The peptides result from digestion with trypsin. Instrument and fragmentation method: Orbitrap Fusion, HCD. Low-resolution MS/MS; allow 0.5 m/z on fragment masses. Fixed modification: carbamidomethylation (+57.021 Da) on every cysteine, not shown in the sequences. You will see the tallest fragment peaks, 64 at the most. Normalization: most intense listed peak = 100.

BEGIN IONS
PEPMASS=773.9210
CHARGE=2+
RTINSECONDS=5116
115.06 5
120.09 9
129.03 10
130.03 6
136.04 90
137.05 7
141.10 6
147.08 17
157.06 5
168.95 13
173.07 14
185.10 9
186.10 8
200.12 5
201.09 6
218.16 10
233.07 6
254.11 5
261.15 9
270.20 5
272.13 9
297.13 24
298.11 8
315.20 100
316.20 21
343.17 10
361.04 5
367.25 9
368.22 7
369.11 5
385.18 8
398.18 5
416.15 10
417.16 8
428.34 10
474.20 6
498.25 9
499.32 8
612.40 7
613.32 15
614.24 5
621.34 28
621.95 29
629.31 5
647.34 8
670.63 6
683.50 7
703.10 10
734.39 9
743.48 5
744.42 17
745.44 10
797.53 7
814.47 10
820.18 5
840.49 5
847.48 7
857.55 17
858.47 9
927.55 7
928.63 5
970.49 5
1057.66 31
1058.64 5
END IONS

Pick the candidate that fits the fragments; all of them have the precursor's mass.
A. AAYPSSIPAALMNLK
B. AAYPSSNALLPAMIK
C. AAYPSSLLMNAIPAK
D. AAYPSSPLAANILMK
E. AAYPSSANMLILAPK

Which one? C, AAYPSSLLMNAIPAK. Count of matched b and y ions: 7 for A, 6 for B, 12 for C, 6 for D and 7 for E.

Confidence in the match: 99%
Labelled peaks:
ion	m/z
a2	115.06
y1-H2O	129.03
immonium Y	136.04
y1	147.08
y2-H2O	200.12
y2-NH3	201.09
y2	218.16
y3-H2O	297.13
y3	315.20
b4-H2O	385.18
y4	428.34
y5	499.32
y6	613.32
y6 iso1	614.24
y12^2	621.34
y13^2	703.10
y7	744.42
y7 iso1	745.44
y8-NH3	840.49
y8	857.55
y8 iso1	858.47
y9	970.49
y10	1057.66
y10 iso1	1058.64